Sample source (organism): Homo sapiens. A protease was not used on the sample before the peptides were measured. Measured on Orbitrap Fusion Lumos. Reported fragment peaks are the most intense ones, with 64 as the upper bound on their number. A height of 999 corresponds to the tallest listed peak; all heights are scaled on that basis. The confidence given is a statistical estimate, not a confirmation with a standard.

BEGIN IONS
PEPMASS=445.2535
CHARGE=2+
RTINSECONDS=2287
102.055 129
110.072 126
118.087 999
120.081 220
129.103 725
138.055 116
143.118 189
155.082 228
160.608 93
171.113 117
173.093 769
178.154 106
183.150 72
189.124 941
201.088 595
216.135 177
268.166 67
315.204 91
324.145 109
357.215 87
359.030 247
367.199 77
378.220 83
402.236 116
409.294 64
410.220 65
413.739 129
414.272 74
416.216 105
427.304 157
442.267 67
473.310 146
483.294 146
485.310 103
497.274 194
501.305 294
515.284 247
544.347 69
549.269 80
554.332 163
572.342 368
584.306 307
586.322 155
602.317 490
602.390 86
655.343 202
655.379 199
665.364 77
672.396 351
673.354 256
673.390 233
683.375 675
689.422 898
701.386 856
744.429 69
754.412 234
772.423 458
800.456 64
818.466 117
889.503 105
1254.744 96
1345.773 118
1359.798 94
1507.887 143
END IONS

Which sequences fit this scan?
AESKVSVAV 99%

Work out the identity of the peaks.
y_1 118.087
y_2 189.124
y_7 689.422
b_7 701.386
a_2 173.093
b_7-H2O 683.375
b_2 201.088
b_6 602.317
b_8 772.423
y_7-NH3 672.396
b_6-H2O 584.306
b_5 515.284
b_8-H2O 754.412
a_7 673.390
b_5-H2O 497.274
int. SK 216.135
imm. E 102.055
y_2-H2O 171.113
y_8 818.466
int. SKVS 402.236
b_4 416.216
parent 889.503
int. SKV 315.204
y_4-H2O 357.215
y_6 602.390
int. KVSV 414.272
a_8 744.429
y_8-H2O 800.456

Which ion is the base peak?
mz=118.087; ion=y_1; description=the last residue (V), charge 1+